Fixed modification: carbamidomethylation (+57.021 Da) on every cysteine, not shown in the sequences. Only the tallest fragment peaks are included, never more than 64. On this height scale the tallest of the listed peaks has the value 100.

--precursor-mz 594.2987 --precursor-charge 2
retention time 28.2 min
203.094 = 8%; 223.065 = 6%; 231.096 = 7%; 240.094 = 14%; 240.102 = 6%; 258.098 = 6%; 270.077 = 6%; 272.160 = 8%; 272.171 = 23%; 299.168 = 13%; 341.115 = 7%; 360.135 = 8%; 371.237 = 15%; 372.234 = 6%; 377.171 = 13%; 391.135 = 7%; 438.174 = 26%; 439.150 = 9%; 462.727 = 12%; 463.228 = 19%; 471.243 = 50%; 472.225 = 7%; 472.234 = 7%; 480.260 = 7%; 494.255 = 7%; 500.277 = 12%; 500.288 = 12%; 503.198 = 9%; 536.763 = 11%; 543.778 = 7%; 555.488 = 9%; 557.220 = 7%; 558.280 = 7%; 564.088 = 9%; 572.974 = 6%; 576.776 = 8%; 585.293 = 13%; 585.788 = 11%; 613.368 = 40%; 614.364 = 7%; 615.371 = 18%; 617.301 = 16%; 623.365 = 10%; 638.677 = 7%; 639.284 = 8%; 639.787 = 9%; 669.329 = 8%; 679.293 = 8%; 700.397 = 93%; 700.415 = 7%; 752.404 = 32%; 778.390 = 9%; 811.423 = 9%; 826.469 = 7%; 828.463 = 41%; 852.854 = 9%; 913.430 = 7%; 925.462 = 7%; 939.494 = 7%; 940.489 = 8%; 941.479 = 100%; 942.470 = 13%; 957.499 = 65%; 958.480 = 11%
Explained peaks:
mz,ion
272.17,y2
371.24,y3
500.29,y4
613.37,y5
700.40,y6
828.46,y7
957.50,y8
543.78,y9^2
231.10,b2
360.14,b3
811.42,y7-NH3
939.49,y8-H2O
940.49,y8-NH3
557.22,b5-H2O
585.29,precursor-H2O^2
585.79,precursor-NH3^2
Leading candidate: TEEQSIEVPR
Est. probability: 99%
Modified residues: none
Formula: C49H82N14O20
Mass error: -0.1 ppm
Observed mass: 1186.583 Da
Order not shown by the fragments: P9-R10

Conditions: Sample organism: Candidatus Lokiarchaeum ossiferum. Sample conditions: material: formaldehyde-crosslinked cell lysate; treatment: anti-Lokiactin antibody pull-down; extract: immunoprecipitation, on-bead digest. Protein digestion was performed with trypsin. Spectrometer: timsTOF HT.